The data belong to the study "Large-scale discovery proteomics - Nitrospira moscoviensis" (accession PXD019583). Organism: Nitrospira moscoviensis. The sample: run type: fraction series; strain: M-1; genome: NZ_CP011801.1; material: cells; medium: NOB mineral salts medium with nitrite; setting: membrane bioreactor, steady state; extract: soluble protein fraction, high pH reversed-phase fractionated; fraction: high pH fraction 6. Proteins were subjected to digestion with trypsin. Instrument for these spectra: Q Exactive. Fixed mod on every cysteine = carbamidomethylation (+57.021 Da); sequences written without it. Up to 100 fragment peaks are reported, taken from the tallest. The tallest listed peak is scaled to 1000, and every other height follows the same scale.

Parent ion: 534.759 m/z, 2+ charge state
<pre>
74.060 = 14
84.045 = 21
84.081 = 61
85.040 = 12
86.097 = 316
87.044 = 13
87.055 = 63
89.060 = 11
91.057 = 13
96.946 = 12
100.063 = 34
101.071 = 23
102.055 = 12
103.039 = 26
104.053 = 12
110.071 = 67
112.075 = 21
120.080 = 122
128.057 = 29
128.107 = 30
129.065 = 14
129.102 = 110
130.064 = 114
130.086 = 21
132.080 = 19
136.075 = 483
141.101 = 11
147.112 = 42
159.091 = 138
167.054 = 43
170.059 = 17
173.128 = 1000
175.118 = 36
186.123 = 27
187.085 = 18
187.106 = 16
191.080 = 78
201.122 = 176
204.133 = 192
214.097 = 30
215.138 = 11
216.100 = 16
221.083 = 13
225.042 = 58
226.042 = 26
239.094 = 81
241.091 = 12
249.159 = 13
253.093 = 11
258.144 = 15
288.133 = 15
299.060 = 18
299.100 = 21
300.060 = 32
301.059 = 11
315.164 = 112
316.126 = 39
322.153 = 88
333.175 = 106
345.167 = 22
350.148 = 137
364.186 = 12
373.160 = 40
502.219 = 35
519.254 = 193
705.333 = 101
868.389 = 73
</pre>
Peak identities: 147.112 is y1 +K, 204.133 is y2 +G, 333.175 is y3 +E, 519.254 is y4 +W, 705.333 is y5 +W, 868.389 is y6 +Y, 201.122 is b2 +SL, 364.186 is b3 +Y, 129.102 is y1-H2O, 130.086 is y1-NH3, 186.123 is y2-H2O, 187.106 is y2-NH3, 315.164 is y3-H2O, 173.128 is a2, 288.133 is WE-CO internal, 316.126 is WE internal, 322.153 is YW-CO internal, 350.148 is YW internal, 84.045 is immonium E-H2O, 84.081 is immonium K-NH3, 86.097 is immonium L/I, 102.055 is immonium E, 136.075 is immonium Y, 159.091 is immonium W
Rank 1: SLYWWEGK
Posterior probability: 99%
Chemical formula: C53H69N11O13
Explained intensity: 73%
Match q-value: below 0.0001
Protein's organism: Nitrospira moscoviensis
Measured neutral mass: 1067.503 Da
Order not fixed by the main ion series: S1-L2